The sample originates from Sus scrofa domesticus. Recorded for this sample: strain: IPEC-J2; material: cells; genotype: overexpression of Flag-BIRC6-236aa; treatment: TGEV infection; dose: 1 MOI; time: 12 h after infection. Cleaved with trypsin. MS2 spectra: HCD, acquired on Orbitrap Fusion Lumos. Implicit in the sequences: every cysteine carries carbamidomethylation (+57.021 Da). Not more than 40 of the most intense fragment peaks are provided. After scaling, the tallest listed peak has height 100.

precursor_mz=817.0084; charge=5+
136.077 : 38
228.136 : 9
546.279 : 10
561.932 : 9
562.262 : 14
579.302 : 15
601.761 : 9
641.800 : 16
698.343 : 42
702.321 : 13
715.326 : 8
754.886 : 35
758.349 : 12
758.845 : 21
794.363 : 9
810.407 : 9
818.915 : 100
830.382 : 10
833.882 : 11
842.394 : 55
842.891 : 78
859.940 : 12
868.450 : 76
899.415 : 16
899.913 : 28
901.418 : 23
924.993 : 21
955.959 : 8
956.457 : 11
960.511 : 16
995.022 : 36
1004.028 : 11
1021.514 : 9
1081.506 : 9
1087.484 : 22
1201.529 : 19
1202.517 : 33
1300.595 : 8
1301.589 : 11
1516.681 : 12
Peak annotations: y6 702.321 | y7 830.382 | y8 901.418 | y10 1087.484 | y11 1202.517 | y11 2+ 601.761 | y12 1301.589 | y14 2+ 715.326 | y15 1516.681 | y15 2+ 758.845 | y16 2+ 794.363 | y17 2+ 842.891 | y17 3+ 562.262 | y18 2+ 899.913 | y19 2+ 956.457 | y21 2+ 1081.506 | b8 1021.514 | b10 2+ 641.800 | b11 2+ 698.343 | b12 2+ 754.886 | b13 2+ 818.915 | b13 3+ 546.279 | b14 2+ 868.450 | b14 3+ 579.302 | b15 2+ 924.993 | b16 2+ 960.511 | b17 2+ 1004.028 | y17-H2O 2+ 833.882 | b13-NH3 2+ 810.407 | b14-NH3 2+ 859.940 | b17-H2O 2+ 995.022 | internal QV 228.136 | Imm-Y 136.077
Sequence: QRLEEEHVTCLLQVLASYINPASGAVN[Deamidated]GEAQSSHESR
Confidence in the match: 85%
Other possibilities: QRLEEEHVTCLLQVLASYINPASGAVNGEAQSSHESR isolated at M+1 - 10%
Mods: deamidation on N27
Formula: C171H274N52O62S
Precursor error: +11.0 ppm
Cleavages seen: 21 of 36
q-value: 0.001
Neutral mass: 4080.006 Da